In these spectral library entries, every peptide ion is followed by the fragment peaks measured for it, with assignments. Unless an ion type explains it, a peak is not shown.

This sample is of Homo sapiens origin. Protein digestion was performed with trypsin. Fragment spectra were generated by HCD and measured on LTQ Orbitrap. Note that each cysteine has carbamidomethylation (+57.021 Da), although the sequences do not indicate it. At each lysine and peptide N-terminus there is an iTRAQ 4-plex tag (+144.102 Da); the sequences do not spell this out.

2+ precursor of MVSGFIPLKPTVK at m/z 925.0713
120.081	36	imm. F
145.109	76	whole tag
181.097	6	int. PT-H2O
199.107	5	int. PT
248.154	7	a1
276.150	21	b1
291.214	90	y1
370.256	6	int. KP
375.217	13	b2
386.288	11	int. LK
390.283	22	y2
444.239	29	b3-H2O
462.249	9	b3
473.322	7	y3-H2O
483.341	39	int. PLK
491.330	6	y3
501.260	34	b4-H2O
519.271	39	b4
535.860	18	y7++
570.374	9	y4-H2O
588.383	100	y4
638.345	66	a5
666.339	73	b5
751.430	7	a6
779.422	25	b6
780.510	6	int. PLKPTV
1070.716	10	y7
ID confidence: almost certain